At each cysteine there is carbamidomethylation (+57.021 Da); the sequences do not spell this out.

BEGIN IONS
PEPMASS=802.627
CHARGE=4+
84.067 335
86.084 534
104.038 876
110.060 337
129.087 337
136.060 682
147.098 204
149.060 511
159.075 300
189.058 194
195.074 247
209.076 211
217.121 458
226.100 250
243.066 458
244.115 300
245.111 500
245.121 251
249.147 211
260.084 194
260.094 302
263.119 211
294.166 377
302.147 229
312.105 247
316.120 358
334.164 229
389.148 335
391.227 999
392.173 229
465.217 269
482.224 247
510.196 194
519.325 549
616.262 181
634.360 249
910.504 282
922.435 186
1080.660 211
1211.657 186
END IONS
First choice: MQEAS[Phospho]NGKDTMTGHWEIMGLYIDKPFK
Reliability: very weak
Not ruled out: MQEASNGKDT[Phospho]MTGHWEIMGLYIDKPFK [very weak]; MQEASNGKDTMT[Phospho]GHWEIMGLYIDKPFK [very weak]
The peaks do not settle the modification site.
Neutral mass: 3206.479 Da
Peak labels for the first candidate:
- 389.148: b3
- 391.227: y3
- 519.325: y4
- 634.360: y5
- 910.504: y7
- 1211.657: y10

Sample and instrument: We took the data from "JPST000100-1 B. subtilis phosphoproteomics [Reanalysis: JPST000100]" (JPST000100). organism=Bacillus subtilis. Experimental condition: extract: phosphopeptide enrichment. Proteolysis: trypsin. Instrument of acquisition: TripleTOF 5600.